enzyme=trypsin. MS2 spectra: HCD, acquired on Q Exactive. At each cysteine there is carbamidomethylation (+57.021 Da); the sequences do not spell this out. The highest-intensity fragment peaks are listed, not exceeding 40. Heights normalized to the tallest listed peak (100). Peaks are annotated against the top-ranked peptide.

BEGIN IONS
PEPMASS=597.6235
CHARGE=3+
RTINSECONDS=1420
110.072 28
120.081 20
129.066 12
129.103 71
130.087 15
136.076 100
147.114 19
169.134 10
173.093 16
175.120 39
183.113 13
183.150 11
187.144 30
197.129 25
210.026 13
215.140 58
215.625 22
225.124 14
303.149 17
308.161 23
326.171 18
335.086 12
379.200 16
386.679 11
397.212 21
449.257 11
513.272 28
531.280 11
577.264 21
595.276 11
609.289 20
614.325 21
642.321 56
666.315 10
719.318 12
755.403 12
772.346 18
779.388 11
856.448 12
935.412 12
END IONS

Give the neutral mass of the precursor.
The m/z less the proton mass (1.00728), all multiplied by 3, is 1789.849 Da.

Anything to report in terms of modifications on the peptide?
Reportable modification: yes; methylation on K12.

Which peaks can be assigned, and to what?
y1-H2O (129.103), y1-NH3 (130.087), immonium Y (136.076), y1 (147.114), y5²⁺ (386.679), y3 (449.257), b4 (513.272), y4 (609.289), a5 (614.325), b5 (642.321), b6 (755.403), y5 (772.346), b7 (856.448), y6 (935.412)

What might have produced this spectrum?
LRENELTYYCCK[+14.0157]K (prob. 90%)